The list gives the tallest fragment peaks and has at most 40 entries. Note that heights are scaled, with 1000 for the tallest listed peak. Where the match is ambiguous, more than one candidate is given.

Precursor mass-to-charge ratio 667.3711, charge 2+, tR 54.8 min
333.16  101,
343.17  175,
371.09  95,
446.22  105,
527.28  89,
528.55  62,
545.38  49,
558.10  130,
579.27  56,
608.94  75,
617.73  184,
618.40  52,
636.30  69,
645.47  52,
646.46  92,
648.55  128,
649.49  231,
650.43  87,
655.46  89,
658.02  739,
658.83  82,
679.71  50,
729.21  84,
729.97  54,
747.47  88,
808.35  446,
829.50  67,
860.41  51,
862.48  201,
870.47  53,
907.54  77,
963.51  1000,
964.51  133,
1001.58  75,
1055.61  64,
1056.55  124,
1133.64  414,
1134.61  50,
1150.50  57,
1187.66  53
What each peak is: y2 +WK (333.16); y3 +I (446.22); y4 +V (545.38); y5 +T (646.46); y6 +T (747.47); y7 +D (862.48); y8 +T (963.51); y10 +GI (1133.64); y11++ +T (617.73); b10 (1001.58); b11 +W (1187.66); y4-H2O (527.28); y11-H2O++ (608.94); b9-H2O (870.47); a4 (343.17); a9 (860.41); parent-H2O++ (658.02); y8 isotope (964.51); y10 isotope (1134.61)
Top candidate: VTGITDTTVIWK [firm, 99%]
Modifications: none | Chemical formula: C61H100N14O19 | Calculated monoisotopic mass: 1332.7289 Da | Explained intensity: 63% | Organism: Butyrivibrio fibrisolvens | Measured neutral mass: 1332.728 Da

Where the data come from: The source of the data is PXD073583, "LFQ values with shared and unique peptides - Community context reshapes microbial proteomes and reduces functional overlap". Digested with trypsin. The fragments were produced by CID. Expect fragment mass errors of up to 0.5 m/z.